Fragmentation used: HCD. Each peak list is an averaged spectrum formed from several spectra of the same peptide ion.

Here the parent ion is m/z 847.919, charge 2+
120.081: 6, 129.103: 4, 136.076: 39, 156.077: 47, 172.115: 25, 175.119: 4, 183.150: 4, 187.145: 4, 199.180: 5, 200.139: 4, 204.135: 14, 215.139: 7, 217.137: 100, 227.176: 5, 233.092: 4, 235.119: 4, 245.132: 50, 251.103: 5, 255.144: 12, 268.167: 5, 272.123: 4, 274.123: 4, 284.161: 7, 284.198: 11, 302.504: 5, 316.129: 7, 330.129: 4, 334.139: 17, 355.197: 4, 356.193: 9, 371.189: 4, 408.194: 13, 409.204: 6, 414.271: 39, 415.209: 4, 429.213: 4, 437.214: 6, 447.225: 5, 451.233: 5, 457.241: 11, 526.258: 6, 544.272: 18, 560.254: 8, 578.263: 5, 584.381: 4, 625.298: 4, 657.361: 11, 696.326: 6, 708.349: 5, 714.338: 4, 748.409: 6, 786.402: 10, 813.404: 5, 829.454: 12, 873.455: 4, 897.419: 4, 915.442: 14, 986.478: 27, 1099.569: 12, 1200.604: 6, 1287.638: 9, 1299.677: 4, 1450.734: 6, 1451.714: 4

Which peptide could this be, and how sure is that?
MIYSTLAEELSTTVH (confidence 99%)

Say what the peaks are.
136.08 Imm-Y, 156.08 y1, 187.15 internal TL-CO, 215.14 internal TL, 217.14 a2, 233.09 internal YS-H2O, 245.13 b2, 251.10 internal YS, 255.14 y2, 330.13 internal AEE, 356.19 y3, 408.19 b3, 409.20 b3 isotope, 457.24 y4, 526.26 y5-H2O, 544.27 y5, 578.26 b5-H2O, 657.36 y6, 786.40 y7, 897.42 y8-H2O, 915.44 y8, 986.48 y9, 1099.57 y10, 1200.60 y11, 1287.64 y12, 1450.73 y13, 1451.71 y13 isotope

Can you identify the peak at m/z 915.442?
Ion y8 is the peak at m/z 915.442: the last 8 residues (EELSTTVH), charge 1+.

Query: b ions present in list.
b2 and b3.

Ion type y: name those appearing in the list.
y1, y2, y3, y4, y5, y6, y7, y8, y9, y10, y11, y12 and y13.